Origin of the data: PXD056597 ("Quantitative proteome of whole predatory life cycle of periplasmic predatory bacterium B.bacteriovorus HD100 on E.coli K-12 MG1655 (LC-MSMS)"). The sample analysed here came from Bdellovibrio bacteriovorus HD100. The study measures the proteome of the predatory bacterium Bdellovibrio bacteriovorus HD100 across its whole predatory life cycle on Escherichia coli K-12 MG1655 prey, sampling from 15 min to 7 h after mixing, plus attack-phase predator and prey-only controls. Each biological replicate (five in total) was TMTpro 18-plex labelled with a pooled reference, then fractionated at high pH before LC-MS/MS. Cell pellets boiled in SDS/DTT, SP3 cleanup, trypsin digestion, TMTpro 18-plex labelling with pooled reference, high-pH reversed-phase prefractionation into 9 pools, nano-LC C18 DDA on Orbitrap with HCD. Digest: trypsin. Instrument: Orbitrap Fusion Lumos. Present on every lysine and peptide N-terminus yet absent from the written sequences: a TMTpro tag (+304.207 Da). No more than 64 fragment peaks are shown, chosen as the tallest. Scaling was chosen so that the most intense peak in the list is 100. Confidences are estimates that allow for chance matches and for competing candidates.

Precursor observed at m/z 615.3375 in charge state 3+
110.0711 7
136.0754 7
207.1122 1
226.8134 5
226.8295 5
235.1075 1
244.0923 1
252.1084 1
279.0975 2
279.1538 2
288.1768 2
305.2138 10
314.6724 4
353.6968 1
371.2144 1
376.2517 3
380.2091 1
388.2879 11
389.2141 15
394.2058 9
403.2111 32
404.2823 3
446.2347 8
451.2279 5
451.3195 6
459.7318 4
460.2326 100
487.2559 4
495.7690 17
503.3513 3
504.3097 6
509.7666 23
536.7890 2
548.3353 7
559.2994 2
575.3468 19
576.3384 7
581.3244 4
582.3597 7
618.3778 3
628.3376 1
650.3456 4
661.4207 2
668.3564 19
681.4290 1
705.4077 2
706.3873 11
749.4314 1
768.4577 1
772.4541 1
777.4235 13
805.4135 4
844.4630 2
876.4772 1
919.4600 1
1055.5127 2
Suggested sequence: VVDSNGEASVMK, 90%
Calculated mass: 1843.0006 Da | Error: -5.4 ppm | Protein: Uncharacterized protein (Bd1743, Q6MM95) | Position in protein: 633-644 | Protein's organism: Bdellovibrio bacteriovorus | Precursor neutral mass: 1842.991 Da | Order not fixed by the main ion series: N5-G6, E7-A8
Identified fragments: 305.2138: intact tag; 404.2823: b1; 451.3195: y1; 503.3513: b2; 582.3597: y2; 618.3778: b3; 681.4290: y3; 705.4077: b4; 768.4577: y4; 876.4772: b6